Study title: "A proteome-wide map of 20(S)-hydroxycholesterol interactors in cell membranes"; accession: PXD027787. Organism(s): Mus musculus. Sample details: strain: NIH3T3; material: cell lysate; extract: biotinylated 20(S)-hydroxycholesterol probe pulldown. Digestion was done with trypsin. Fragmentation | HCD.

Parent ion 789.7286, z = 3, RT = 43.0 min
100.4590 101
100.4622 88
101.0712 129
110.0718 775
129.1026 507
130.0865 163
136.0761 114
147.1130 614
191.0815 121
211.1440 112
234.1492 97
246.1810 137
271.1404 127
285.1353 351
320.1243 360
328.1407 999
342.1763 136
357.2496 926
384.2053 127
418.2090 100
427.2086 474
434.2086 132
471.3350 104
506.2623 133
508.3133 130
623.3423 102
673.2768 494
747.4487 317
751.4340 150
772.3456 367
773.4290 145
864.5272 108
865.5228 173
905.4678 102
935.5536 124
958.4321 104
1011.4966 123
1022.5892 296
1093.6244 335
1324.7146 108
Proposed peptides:
1. (+43.01)-FHVMDVQGSTEASAIKDYVVK [good]
Mods: carbamylation on the N-terminus
Molecular formula: C104H163N27O34S
Calculated monoisotopic mass: 2366.1576 Da
Matched intensity: 63%
Cleavages seen: 15 of 20
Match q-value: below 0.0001
Taxon: Mus musculus
Precursor neutral mass: 2366.164 Da
Order not shown by the fragments: Q7-E11, Y18-V19
Marked peaks: b2 328.1407, imm(H) 110.0718, y1 147.1130, y1-H2O 129.1026, b5 673.2768, b3 427.2086, b6 772.3456, y10 1093.6244, y9 1022.5892, y1-NH3 130.0865, y6 751.4340, y2 246.1810, KDYV internal 506.2623, y4 508.3133, imm(Q) 101.0712, y8 935.5536, b1 191.0815, imm(Y) 136.0761, y7 864.5272, y5 623.3423, y17++ 905.4678